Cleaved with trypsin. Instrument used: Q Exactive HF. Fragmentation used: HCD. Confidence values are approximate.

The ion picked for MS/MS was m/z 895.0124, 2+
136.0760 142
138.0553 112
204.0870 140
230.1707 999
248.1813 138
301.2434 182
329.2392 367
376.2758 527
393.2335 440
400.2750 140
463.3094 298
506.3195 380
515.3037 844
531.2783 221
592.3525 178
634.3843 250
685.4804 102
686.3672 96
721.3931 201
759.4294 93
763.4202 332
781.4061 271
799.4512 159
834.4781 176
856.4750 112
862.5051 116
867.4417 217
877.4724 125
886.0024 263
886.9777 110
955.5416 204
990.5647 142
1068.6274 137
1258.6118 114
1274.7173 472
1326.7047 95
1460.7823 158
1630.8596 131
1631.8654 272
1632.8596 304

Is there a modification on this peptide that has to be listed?
Yes, the peptide is modified: a TMT 6/10/11-plex tag on the N-terminus and a TMT 6/10/11-plex tag on K14.

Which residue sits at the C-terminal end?
Lysine (K).

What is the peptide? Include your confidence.
[+229.1629]-VADGGGLGVIEESK[+229.1629]
Match probability: 99%

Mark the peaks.
376.2758  y1
463.3094  y2
592.3525  y3
721.3931  y4
834.4781  y5
990.5647  y7
1274.7173  y11
1460.7823  y13
329.2392  b1
400.2750  b2
515.3037  b3
686.3672  b6
799.4512  b7
856.4750  b8
955.5416  b9
1068.6274  b10
1326.7047  b12
301.2434  a1
886.0024  precursor-H2O^2+
230.1707  whole tag